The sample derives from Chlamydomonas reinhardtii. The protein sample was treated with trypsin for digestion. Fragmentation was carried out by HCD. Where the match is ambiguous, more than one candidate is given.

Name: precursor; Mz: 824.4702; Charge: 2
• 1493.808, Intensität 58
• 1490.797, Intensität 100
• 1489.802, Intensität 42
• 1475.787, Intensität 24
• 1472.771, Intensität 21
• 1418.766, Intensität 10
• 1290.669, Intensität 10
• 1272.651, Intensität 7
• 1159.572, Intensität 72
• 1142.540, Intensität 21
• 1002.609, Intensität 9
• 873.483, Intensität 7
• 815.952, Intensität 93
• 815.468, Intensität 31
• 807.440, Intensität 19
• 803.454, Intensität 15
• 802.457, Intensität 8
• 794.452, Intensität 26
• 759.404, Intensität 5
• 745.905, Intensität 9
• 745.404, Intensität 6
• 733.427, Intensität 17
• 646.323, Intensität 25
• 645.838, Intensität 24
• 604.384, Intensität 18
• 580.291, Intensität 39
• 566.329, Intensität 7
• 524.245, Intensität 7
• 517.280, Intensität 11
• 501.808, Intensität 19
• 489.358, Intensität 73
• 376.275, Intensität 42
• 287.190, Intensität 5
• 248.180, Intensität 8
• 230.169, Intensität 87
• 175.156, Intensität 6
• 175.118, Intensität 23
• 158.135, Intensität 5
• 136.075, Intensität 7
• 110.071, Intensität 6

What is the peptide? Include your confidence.
1. (tmt)-GTEELREDLK(tmt) [0.99]

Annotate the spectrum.
230.17 tag ion
287.19 b1
376.28 y1
489.36 y2
501.81 y6(2+)
517.28 b3
566.33 y7(2+)
580.29 b8(2+)
604.38 y3
646.32 b4
733.43 y4
759.40 b5
815.47 precursor-H2O(2+)
815.95 precursor-NH3(2+)
1002.61 y6
1142.54 b8-NH3
1159.57 b8
1272.65 b9

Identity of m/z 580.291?
The ion b8(2+) gives the peak at m/z 580.291; it corresponds to the first 8 residues (GTEELRED), charge 2+.

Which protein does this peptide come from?
Cilia- and flagella-associated protein 44 (CFAP44, A8J1V4), residues 1648 to 1657; the same sequence is also encoded elsewhere (other genes: 1).

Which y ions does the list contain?
y1, y2, y3, y4, y6 and y7.